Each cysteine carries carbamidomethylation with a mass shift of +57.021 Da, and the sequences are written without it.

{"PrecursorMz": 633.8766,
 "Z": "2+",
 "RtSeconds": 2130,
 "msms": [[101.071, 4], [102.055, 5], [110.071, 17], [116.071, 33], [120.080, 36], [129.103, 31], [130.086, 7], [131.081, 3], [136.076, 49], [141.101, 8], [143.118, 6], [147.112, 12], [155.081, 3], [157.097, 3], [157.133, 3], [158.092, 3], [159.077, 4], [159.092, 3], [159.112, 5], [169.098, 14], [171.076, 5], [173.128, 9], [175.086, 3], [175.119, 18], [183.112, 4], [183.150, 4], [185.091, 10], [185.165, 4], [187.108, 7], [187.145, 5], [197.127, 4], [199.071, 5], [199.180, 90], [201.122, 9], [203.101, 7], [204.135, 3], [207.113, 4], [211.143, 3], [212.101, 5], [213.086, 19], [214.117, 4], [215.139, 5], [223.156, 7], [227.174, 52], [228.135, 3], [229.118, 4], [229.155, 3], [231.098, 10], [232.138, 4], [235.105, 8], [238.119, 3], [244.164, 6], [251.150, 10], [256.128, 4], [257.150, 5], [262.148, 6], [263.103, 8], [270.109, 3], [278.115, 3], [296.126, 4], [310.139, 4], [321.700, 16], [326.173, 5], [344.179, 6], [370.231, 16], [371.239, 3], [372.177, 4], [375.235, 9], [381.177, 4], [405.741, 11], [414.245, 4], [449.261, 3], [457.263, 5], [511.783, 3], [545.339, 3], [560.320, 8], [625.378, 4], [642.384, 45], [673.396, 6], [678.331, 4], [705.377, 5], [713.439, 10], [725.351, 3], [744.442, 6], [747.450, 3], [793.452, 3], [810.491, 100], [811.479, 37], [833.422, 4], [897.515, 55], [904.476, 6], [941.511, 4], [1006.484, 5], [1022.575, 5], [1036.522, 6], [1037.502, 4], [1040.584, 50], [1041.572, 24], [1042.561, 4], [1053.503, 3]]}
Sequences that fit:
- LIE[+14.0157]SPAPGIISR - 0.90
PTMs: methylation on E3
Elemental formula: C57H99N15O17
Precursor error: +3.4 ppm
Matched intensity: 56%
Cleavages seen: 9 of 11
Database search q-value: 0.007
Protein: ATP synthase subunit alpha, chloroplastic (atpA, P56757)
Protein's organism: Arabidopsis thaliana
Neutral mass: 1265.739 Da
Order taken from the database: G8-I9
Peak annotations: 175.119: y1, 262.148: y2, 375.235: y3, 545.339: y5, 642.384: y6, 321.700: y6 2+, 713.439: y7, 810.491: y8, 405.741: y8 2+, 897.515: y9, 449.261: y9 2+, 1040.584: y10, 227.174: b2, 370.231: b3, 457.263: b4, 158.092: y1-NH3, 625.378: y6-NH3, 793.452: y8-NH3, 1022.575: y10-H2O, 511.783: y10-H2O 2+, 199.180: a2, 141.101: int PA-CO, 155.081: int PG, 157.097: int SP-CO, 169.098: int PA, 173.128: int IS-CO, 183.112: int IS-H2O, 185.091: int SP, 201.122: int IS, 203.101: int E[+14.0157]S-CO, 213.086: int E[+14.0157]S-H2O, 229.155: int IE[+14.0157]-CO, 231.098: int E[+14.0157]S, 238.119: int SPA-H2O, 256.128: int SPA, 257.150: int IE[+14.0157], 326.173: int IE[+14.0157]S-H2O, 344.179: int IE[+14.0157]S

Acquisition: The sample originates from Arabidopsis thaliana. The study asks how heat stress changes the nuclear proteome of Arabidopsis seedlings. Nuclei were isolated from 15-day-old Col-0 seedlings at 22 °C, after 37 °C for 4 h or 24 h, and after 24 h recovery at 22 °C, with three biological replicates each, and analysed by label-free quantification. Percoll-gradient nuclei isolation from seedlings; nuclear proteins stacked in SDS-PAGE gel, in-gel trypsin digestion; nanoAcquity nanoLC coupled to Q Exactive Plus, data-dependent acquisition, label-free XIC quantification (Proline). The sample: strain: Col-0; material: seedling nuclei; time: 15-day-old seedlings; medium: MS medium with 1% sucrose; extract: nuclear protein extract. Protein digestion was performed with trypsin. MS used: Q Exactive Plus.